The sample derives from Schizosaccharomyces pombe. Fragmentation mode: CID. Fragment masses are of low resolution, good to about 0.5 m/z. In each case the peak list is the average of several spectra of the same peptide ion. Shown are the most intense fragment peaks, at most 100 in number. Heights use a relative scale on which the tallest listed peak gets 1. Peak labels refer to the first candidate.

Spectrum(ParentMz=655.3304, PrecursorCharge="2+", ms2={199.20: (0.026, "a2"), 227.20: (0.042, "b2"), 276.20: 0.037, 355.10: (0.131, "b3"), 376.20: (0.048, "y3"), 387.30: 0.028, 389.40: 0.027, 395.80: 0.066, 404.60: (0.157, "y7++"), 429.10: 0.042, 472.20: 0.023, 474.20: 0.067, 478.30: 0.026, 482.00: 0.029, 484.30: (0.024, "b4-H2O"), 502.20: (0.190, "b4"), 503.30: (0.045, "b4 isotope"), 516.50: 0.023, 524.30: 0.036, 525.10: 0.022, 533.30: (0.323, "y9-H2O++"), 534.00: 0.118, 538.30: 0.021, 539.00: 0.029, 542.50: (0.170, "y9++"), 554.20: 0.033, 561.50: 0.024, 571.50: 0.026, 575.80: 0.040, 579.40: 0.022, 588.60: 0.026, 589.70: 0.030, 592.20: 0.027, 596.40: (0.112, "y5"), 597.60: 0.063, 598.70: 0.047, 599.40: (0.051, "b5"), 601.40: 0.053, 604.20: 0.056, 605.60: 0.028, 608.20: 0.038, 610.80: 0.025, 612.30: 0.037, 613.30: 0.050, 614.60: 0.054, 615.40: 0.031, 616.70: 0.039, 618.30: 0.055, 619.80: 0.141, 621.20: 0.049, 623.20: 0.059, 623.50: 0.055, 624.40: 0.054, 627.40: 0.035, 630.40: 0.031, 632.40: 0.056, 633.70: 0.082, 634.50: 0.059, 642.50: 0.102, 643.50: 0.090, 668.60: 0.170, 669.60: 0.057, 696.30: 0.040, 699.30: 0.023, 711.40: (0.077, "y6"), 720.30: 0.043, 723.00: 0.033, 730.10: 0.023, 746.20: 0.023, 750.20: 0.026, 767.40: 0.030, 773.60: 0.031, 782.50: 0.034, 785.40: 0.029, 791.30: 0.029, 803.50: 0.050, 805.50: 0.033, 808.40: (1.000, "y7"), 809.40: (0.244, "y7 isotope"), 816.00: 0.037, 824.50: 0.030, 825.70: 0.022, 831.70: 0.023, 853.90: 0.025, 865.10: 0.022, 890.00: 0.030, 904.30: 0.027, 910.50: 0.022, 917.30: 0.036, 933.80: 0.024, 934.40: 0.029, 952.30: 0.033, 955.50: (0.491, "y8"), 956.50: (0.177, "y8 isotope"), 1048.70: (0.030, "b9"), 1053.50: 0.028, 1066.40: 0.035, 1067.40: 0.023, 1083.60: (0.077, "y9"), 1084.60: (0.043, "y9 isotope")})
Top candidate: ILQFPDGYNSR
Confidence: 0.99
Elemental formula: C59H88N16O18
Calculated monoisotopic mass: 1308.6463 Da
Intensity explained: 51%